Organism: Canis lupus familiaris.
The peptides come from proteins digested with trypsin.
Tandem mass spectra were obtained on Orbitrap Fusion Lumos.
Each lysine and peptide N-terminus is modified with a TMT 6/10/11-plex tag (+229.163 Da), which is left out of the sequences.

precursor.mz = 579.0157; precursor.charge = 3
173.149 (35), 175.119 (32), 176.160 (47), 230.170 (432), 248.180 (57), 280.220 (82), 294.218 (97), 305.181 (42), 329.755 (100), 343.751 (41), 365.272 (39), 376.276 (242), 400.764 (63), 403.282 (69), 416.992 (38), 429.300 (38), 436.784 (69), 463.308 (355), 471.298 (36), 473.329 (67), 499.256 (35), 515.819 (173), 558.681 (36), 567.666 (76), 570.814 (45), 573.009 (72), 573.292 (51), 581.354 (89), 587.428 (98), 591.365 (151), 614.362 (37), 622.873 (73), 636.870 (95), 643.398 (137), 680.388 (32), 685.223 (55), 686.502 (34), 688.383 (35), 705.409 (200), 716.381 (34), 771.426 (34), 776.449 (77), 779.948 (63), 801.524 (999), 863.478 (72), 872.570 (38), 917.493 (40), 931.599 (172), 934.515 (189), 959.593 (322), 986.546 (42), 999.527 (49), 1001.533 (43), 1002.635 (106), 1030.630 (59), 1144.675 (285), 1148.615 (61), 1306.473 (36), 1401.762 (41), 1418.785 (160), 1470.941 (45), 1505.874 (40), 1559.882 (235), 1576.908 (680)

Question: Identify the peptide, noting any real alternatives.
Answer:
1. KVDASANQSK	99%

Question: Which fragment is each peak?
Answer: 230.170: whole tag, 294.218: b(1)²⁺, 343.751: b(2)²⁺, 376.276: y(1), 436.784: b(4)²⁺, 463.308: y(2), 471.298: b(5)-H2O²⁺, 515.819: b(6)²⁺, 573.009: prec-H2O³⁺, 587.428: b(1), 591.365: y(3), 636.870: b(8)²⁺, 680.388: b(9)²⁺, 686.502: b(2), 688.383: y(4)-NH3, 705.409: y(4), 776.449: y(5), 801.524: b(3), 863.478: y(6), 917.493: y(7)-NH3, 931.599: a(5), 934.515: y(7), 959.593: b(5), 1002.635: a(6), 1030.630: b(6), 1144.675: b(7), 1148.615: y(9)

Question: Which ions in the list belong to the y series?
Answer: y1, y2, y3, y4, y5, y6, y7 and y9.

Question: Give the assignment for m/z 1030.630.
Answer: Peak m/z 1030.630 -> b(6): the first 6 residues (KVDASA), charge 1+.

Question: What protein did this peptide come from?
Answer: Ribosome-binding protein 1 (RRBP1, Q28298), residues 721 to 730.

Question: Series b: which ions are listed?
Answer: b1, b2, b3, b4, b5, b6, b7, b8 and b9.